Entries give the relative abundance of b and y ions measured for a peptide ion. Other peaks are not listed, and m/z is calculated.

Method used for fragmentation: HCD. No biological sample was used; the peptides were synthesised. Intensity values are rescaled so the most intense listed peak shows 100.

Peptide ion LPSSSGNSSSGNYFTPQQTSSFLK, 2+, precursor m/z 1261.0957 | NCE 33
1283.663=19 (y11)
1136.595=38 (y10)
1035.547=100 (y9)
682.377=15 (y6)
581.329=26 (y5)
147.113=14 (y1)

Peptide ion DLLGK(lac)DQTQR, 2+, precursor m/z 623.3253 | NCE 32
1071.532=3 (b9)
1017.532=44 (y8)
904.448=98 (y7)
847.427=17 (y6)
647.311=43 (y5)
599.340=5 (b5)
532.284=41 (y4)
509.270=32 (y8^2+)
452.728=14 (y7^2+)
424.217=19 (y6^2+)
404.225=11 (y3)
342.202=17 (b3)
324.159=7 (y5^2+)
303.178=6 (y2)
229.118=100 (b2)
175.119=53 (y1)

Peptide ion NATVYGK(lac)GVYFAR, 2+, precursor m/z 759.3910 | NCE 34
1332.695=17 (y11)
1231.647=30 (y10)
1132.579=100 (y9)
969.515=63 (y8)
912.494=10 (y7)
712.378=31 (y6)
655.356=2 (y5)
566.793=3 (y9^2+)
556.288=13 (y4)
393.224=5 (y3)
386.203=2 (b4)
287.135=12 (b3)
246.156=4 (y2)
186.087=21 (b2)
175.119=33 (y1)

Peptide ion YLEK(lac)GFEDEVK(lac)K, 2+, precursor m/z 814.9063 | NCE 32
1352.658=15 (y10)
1223.615=32 (y9)
1023.499=67 (y8)
966.478=13 (y7)
939.446=2 (b7)
819.409=13 (y6)
690.367=8 (y5)
676.833=4 (y10^2+)
612.311=13 (y9^2+)
606.313=14 (b4)
592.261=4 (b9^2+)
575.340=12 (y4)
446.297=12 (y3)
410.208=4 (y6^2+)
406.197=19 (b3)
347.229=42 (y2)
277.155=52 (b2)
147.113=100 (y1)

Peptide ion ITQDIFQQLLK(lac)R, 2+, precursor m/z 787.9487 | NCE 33
1461.806=6 (y11)
1360.758=20 (y10)
1232.700=46 (y9)
1117.673=28 (y8)
1087.578=1 (b9)
1004.589=100 (y7)
974.494=2 (b8)
857.520=42 (y6)
846.436=1 (b7)
729.462=27 (y5)
718.377=2 (b6)
601.403=19 (y4)
571.309=3 (b5)
502.798=1 (y7^2+)
488.319=18 (y3)
458.225=28 (b4)
375.235=20 (y2)
343.198=2 (b3)
215.139=10 (b2)
175.119=18 (y1)

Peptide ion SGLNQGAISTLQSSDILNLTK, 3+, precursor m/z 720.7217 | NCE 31
1419.769=3 (y13)
1344.675=5 (b14)
1231.689=4 (y11)
1170.611=8 (b12)
1118.605=35 (y10)
1042.553=9 (b11)
990.547=92 (y9)
929.469=14 (b10)
903.515=27 (y8)
828.421=7 (b9)
816.483=12 (y7)
802.449=2 (y15^2+)
741.389=53 (b8)
710.388=2 (y13^2+)
701.456=25 (y6)
628.305=70 (b7)
557.268=11 (b6)
500.246=28 (b5)
475.287=44 (y4)
361.245=11 (y3)
351.231=1 (y6^2+)
258.145=44 (b3)
248.160=100 (y2)
147.113=61 (y1)
145.061=3 (b2)

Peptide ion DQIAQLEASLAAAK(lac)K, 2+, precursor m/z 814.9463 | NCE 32
1482.780=1 (b14)
1272.716=14 (y12)
1211.627=1 (b12)
1201.679=11 (y11)
1140.589=1 (b11)
1073.620=17 (y10)
960.536=23 (y9)
869.436=1 (b8)
831.493=16 (y8)
760.456=12 (y7)
693.404=1 (y13^2+)
673.424=7 (y6)
669.357=7 (b6)
560.340=16 (y5)
556.273=6 (b5)
537.314=1 (y10^2+)
489.303=15 (y4)
428.214=26 (b4)
418.266=12 (y3)
357.177=40 (b3)
347.229=19 (y2)
244.093=100 (b2)
147.113=7 (y1)

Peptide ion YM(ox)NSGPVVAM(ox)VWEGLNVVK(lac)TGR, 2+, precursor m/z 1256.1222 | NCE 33
1746.921=18 (y15)
1647.852=39 (y14)
1429.780=51 (y12)
1330.711=100 (y11)
1144.632=66 (y10)
1015.589=92 (y9)
845.484=31 (y7)
765.324=11 (b7)
632.373=31 (y5)
533.304=66 (y4)
425.149=9 (b3)
333.188=54 (y3)
311.106=19 (b2)
232.140=21 (y2)
175.119=43 (y1)

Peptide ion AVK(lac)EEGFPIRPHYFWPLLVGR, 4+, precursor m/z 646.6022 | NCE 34
1384.752=5 (y11)
1199.642=3 (b10)
1150.641=2 (y9)
1107.086=7 (y18^2+)
1070.554=4 (b17^2+)
1042.565=16 (y17^2+)
987.577=10 (y8)
978.044=15 (y16^2+)
949.533=2 (y15^2+)
930.457=2 (b8)
875.999=36 (y14^2+)
872.446=5 (b14^2+)
840.509=18 (y7)
833.404=1 (b7)
798.912=6 (b13^2+)
717.380=9 (b12^2+)
686.336=3 (b6)
654.430=100 (y6)
557.377=23 (y5)
500.271=3 (b4)
478.589=2 (b12^3+)
444.293=32 (y4)
420.758=3 (y7^2+)
371.229=11 (b3)
331.209=11 (y3)
327.719=14 (y6^2+)
232.140=4 (y2)
175.119=8 (y1)
171.113=14 (b2)

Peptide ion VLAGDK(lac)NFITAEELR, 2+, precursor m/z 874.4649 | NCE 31
1648.854=2 (y14)
1573.811=1 (b14)
1535.770=20 (y13)
1464.733=27 (y12)
1407.711=7 (y11)
1331.684=1 (b12)
1292.684=18 (y10)
1131.604=1 (b10)
1092.568=54 (y9)
1030.557=1 (b9)
978.525=42 (y8)
917.473=3 (b8)
831.457=62 (y7)
824.931=5 (y14^2+)
787.409=1 (b14^2+)
770.404=2 (b7)
768.389=6 (y13^2+)
718.373=100 (y6)
704.359=2 (y11^2+)
666.346=1 (b12^2+)
656.361=4 (b6)
646.846=1 (y10^2+)
617.325=28 (y5)
601.824=1 (b11^2+)
566.306=1 (b10^2+)
546.288=21 (y4)
456.245=4 (b5)
417.246=21 (y3)
341.218=2 (b4)
288.203=21 (y2)
284.197=14 (b3)
213.160=84 (b2)
175.119=33 (y1)

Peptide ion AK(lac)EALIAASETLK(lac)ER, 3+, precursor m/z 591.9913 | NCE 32
1076.558=7 (y9)
1005.521=8 (y8)
934.484=54 (y7)
851.965=6 (y14^2+)
847.452=21 (y6)
800.427=38 (b14^2+)
769.445=37 (b7)
718.409=100 (y5)
698.408=43 (b6)
687.385=5 (y12^2+)
617.362=21 (y4)
585.324=57 (b5)
579.306=8 (b11^2+)
528.782=9 (b10^2+)
504.278=71 (y3)
472.240=24 (b4)
467.746=5 (y7^2+)
464.261=4 (b9^2+)
424.230=1 (y6^2+)
420.745=5 (b8^2+)
401.203=45 (b3)
359.708=5 (y5^2+)
304.162=22 (y2)
272.160=73 (b2)
175.119=70 (y1)
136.584=2 (b2^2+)